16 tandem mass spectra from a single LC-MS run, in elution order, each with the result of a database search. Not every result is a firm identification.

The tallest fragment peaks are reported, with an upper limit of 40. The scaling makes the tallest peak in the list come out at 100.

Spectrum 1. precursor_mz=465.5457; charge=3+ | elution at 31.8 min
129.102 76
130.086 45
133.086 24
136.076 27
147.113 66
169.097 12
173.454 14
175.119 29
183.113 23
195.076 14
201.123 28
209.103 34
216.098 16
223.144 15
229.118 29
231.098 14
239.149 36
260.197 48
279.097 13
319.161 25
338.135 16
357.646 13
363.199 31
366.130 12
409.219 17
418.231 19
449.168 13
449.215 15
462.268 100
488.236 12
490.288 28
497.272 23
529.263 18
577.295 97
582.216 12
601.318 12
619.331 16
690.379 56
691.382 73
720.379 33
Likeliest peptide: no confident match

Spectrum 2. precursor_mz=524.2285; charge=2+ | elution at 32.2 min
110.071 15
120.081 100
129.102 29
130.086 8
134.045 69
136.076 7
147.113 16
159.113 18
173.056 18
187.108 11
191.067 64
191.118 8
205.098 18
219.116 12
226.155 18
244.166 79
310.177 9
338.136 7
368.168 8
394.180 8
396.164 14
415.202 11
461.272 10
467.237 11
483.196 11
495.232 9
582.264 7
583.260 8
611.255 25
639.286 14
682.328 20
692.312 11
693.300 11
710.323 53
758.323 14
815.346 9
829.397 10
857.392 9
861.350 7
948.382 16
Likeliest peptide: unknown

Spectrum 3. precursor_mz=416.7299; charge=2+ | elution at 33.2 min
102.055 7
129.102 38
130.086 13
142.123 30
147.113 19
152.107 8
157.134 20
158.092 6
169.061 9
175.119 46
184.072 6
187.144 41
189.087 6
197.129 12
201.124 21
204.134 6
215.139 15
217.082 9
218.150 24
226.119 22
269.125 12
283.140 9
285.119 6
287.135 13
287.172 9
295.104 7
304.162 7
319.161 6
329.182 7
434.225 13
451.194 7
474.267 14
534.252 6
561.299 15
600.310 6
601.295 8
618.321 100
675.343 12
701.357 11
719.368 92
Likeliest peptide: ITGSGLER
Posterior probability: 98%
Peak annotations:
102.055 7 imm. E
129.102 38 ?
130.086 13 ?
142.123 30 ?
147.113 19 ?
152.107 8 ?
157.134 20 ?
158.092 6 y1-NH3
169.061 9 ?
175.119 46 y1
184.072 6 ?
187.144 41 a2
189.087 6 ?
197.129 12 b2-H2O
201.124 21 ?
204.134 6 ?
215.139 15 b2
217.082 9 ?
218.150 24 ?
226.119 22 ?
269.125 12 ?
283.140 9 ?
285.119 6 ?
287.135 13 y2-NH3
287.172 9 ?
295.104 7 ?
304.162 7 y2
319.161 6 ?
329.182 7 ?
434.225 13 ?
451.194 7 ?
474.267 14 y4
534.252 6 ?
561.299 15 y5
600.310 6 y6-H2O
601.295 8 y6-NH3
618.321 100 y6
675.343 12 ?
701.357 11 y7-H2O
719.368 92 y7

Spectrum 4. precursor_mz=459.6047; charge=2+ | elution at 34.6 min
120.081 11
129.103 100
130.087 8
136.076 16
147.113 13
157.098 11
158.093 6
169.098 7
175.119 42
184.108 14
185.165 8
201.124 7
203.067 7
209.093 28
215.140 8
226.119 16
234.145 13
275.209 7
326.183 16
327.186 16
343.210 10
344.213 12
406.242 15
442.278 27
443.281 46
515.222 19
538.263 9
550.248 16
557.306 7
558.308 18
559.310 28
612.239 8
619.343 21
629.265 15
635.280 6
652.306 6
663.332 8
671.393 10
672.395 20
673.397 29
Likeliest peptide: no peptide assigned

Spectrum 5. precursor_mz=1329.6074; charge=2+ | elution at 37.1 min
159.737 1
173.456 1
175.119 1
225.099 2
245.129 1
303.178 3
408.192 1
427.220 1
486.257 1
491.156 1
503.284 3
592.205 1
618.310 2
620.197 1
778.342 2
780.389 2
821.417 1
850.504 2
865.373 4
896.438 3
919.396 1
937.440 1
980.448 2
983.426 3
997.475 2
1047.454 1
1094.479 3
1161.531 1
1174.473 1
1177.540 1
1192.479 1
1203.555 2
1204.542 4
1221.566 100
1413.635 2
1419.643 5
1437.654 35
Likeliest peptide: not identified

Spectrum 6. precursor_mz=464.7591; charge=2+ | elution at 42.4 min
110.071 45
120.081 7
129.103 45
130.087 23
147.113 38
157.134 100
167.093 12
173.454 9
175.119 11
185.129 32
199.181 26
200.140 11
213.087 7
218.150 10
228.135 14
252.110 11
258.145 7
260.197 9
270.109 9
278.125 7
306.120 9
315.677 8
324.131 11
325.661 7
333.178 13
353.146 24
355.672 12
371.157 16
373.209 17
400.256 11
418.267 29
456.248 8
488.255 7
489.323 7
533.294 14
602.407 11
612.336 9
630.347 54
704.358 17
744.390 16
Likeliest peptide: no confident match

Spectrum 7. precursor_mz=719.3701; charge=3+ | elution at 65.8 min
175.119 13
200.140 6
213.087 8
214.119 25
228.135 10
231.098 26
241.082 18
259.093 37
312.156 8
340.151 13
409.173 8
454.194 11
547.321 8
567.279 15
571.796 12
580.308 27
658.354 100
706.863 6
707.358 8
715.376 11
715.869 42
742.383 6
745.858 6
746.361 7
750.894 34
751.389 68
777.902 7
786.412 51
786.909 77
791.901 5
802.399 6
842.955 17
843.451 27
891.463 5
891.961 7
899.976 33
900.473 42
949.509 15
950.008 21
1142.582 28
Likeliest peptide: unidentified

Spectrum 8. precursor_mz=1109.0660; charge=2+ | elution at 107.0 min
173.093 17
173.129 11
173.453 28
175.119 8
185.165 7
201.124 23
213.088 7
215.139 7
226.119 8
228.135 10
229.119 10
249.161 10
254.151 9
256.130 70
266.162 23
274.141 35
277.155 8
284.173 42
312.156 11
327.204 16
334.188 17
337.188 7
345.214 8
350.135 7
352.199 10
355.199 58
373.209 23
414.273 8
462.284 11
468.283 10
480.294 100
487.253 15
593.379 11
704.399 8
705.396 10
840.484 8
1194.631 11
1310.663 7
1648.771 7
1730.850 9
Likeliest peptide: unidentified
Part of the spectrum fits: TATVIYADANGYFSFIPVHK, 2+, precursor 1107.56. Ions: b2 173.093, b3 274.141, y2 284.173, b4 373.209, y4 480.294, y5 593.379, y10 1194.631

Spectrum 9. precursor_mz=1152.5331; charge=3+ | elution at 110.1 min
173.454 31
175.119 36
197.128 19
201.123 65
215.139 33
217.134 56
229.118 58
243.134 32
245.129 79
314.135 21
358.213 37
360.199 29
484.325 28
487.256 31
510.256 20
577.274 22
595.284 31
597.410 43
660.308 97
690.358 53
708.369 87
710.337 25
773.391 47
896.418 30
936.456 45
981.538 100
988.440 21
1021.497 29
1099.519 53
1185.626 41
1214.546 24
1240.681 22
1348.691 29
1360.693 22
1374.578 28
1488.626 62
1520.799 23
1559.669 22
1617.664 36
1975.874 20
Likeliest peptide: ALHGDTIPDTLTNLAEAVAGENYEWTDM(ox)YTK
Posterior probability: 60%
Peak annotations:
173.454 31 ?
175.119 36 ?
197.128 19 ?
201.123 65 ?
215.139 33 ?
217.134 56 ?
229.118 58 ?
243.134 32 ?
245.129 79 ?
314.135 21 ?
358.213 37 ?
360.199 29 ?
484.325 28 ?
487.256 31 ?
510.256 20 ?
577.274 22 b6-H2O
595.284 31 b6
597.410 43 ?
660.308 97 ?
690.358 53 b7-H2O
708.369 87 b7
710.337 25 y6-CH4SO
773.391 47 ?
896.418 30 y7-CH4SO
936.456 45 ?
981.538 100 ?
988.440 21 y17-H2O 2+
1021.497 29 b10
1099.519 53 ?
1185.626 41 ?
1214.546 24 ?
1240.681 22 ?
1348.691 29 ?
1360.693 22 ?
1374.578 28 ?
1488.626 62 ?
1520.799 23 ?
1559.669 22 y13-CH4SO
1617.664 36 ?
1975.874 20 y17-H2O
Likely also present: DLVPFLENC(cam)DYYIGNEGGAR, 2+, precursor 1151.53. Ions: y1 175.119, b2 229.118, y4 360.199, y7 660.308, y8 773.391, y9 936.456, y10 1099.519, y11 1214.546, y12 1374.578, y13 1488.626, y14 1617.664

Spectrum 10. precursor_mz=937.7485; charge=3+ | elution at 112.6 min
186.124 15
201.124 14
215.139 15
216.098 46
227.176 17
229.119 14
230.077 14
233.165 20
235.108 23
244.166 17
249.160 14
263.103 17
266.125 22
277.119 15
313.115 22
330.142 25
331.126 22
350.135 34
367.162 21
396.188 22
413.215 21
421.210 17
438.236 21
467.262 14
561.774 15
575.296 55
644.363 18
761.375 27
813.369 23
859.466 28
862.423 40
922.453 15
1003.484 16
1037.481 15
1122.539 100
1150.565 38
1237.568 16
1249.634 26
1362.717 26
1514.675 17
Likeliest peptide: unknown

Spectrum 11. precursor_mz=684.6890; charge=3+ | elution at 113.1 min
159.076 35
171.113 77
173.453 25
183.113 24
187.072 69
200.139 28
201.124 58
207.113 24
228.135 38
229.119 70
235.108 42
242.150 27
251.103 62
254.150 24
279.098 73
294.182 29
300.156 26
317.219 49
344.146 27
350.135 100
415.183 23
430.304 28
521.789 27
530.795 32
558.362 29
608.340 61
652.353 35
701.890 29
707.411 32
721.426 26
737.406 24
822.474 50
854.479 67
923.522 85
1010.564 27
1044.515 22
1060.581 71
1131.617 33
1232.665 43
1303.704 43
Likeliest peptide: unknown
Part of the spectrum fits: ADIDYAVATAHTTYGALGIK, 3+, precursor 684.36. Ions: b2 187.072, b3 300.156, y3 317.219, b4 415.183, y4 430.304, y6 558.362, y7 721.426, y8 822.474, y9 923.522, y10 1060.581, y11 1131.617, y12 1232.665, y13 1303.704

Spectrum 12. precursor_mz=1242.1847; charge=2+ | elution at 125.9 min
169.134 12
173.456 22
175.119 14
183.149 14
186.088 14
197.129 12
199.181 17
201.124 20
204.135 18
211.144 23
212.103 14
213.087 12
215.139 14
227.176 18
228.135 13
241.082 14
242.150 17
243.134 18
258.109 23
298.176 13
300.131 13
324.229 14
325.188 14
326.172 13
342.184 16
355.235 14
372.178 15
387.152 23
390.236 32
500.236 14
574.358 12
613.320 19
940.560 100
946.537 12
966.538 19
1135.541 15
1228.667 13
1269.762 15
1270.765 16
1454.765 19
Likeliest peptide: no confident match

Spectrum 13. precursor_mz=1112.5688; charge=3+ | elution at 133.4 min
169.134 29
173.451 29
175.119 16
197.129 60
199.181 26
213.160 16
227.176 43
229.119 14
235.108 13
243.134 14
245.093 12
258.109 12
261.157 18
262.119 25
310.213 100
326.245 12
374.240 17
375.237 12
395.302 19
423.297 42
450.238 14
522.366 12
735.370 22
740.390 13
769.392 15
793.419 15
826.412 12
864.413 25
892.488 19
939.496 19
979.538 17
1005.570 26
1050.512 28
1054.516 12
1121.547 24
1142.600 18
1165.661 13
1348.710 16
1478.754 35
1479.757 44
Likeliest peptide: unassigned

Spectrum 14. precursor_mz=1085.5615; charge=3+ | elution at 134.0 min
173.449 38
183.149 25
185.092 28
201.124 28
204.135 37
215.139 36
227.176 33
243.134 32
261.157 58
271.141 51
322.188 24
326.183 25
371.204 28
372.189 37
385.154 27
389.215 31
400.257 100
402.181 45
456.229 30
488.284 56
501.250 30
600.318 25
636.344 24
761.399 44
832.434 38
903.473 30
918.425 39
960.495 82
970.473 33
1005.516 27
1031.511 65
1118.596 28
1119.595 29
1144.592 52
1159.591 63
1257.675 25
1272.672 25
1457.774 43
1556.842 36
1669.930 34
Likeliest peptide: unidentified
Part of the spectrum fits: ISKEDVDMIILATTTADYIAQGAAC(cam)IVQNK, 3+, precursor 1084.89. Ions: b2 201.124, y2 261.157, y3 389.215, y4 488.284, y6 761.399, y7 832.434, y8 903.473, b8 918.425, y9 960.495, b9 1031.511, b10 1144.592, y11 1159.591, b11 1257.675, y12 1272.672

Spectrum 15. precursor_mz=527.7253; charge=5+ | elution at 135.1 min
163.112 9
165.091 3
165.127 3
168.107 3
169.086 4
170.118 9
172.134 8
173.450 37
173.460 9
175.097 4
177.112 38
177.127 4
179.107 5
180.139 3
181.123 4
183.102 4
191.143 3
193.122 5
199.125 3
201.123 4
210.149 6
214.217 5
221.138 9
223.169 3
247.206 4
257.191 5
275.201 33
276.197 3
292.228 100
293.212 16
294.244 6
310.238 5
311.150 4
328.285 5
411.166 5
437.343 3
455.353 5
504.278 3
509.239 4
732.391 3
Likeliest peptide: unknown

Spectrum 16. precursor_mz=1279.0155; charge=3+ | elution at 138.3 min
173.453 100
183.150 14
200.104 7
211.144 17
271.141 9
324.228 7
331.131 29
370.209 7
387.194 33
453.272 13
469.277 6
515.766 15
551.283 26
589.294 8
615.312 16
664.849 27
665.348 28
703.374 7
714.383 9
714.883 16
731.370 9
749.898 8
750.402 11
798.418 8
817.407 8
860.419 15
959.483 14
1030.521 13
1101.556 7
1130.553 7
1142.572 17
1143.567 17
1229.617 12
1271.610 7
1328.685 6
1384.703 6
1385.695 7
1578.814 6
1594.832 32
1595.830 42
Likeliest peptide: none found

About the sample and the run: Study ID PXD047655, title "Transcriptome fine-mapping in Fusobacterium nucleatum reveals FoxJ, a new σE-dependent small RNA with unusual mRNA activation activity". Sample source (organism): Fusobacterium nucleatum subsp. nucleatum ATCC 23726. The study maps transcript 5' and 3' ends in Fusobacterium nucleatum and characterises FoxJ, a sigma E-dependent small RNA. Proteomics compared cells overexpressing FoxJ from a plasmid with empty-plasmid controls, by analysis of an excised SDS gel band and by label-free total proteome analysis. Conditions of this sample: strain: ATCC 23726; material: cells; genome: NZ_CP028109.1. Digestion enzyme: trypsin. Acquired on Orbitrap Fusion with HCD.